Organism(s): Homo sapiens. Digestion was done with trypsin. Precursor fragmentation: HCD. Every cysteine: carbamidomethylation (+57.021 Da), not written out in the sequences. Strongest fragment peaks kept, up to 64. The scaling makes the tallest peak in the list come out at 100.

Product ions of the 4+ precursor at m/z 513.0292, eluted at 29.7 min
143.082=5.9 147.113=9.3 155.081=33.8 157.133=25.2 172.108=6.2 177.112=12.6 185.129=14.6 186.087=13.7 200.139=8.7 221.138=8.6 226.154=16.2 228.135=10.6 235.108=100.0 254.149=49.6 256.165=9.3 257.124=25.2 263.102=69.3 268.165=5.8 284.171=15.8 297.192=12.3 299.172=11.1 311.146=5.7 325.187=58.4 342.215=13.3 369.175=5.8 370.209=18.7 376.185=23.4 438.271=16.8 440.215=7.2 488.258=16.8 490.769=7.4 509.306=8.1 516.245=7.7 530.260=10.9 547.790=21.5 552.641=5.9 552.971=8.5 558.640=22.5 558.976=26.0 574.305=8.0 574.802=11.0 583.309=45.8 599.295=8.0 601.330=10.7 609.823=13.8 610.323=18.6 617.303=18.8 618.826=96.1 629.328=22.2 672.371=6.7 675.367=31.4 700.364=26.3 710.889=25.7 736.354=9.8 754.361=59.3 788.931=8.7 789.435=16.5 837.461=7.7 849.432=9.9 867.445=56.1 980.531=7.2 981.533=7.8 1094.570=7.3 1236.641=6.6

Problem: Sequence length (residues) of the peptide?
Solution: It contains 19 residues.

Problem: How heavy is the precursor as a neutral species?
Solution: That works out to 2048.088 Da: (m/z − 1.00728) × 4.

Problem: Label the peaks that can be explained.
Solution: 147.11 y1; 284.17 y2; 488.26 y4; 617.30 y5; 754.36 y6; 867.45 y7; 980.53 y8; 490.77 y8^2+; 1094.57 y9; 547.79 y9^2+; 583.31 y10^2+; 1236.64 y11; 618.83 y11^2+; 675.37 y12^2+; 710.89 y13^2+; 788.93 y15^2+; 837.46 y16^2+; 558.64 y16^3+; 263.10 b2; 376.19 b3; 530.26 b5; 629.33 b6; 700.36 b7; 599.30 y5-18; 736.35 y6-18; 369.18 y6-17^2+; 849.43 y7-18; 574.31 y10-18^2+; 609.82 y11-18^2+; 235.11 a2; 601.33 a6; 672.37 a7; 143.08 internal AA; 155.08 internal PG; 157.13 internal AI-28; 185.13 internal AI; 186.09 internal AN; 200.14 internal NI-28; 228.14 internal NI; 254.15 internal PGV; 256.17 internal AIA; 257.12 internal AAN; 268.17 internal IPG; 299.17 internal ANI; 325.19 internal PGVA; 370.21 internal IAAN; 438.27 internal PGVAI; 509.31 internal PGVAIA; 558.98 y16^3+ M+1; 574.80 y10-18^2+ M+1; 610.32 y11-18^2+ M+1; 789.44 y15^2+ M+1; 981.53 y8 M+1

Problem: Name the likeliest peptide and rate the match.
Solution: DFIPGVAIAANIIHEGFHK - almost certain

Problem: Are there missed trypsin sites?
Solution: Zero.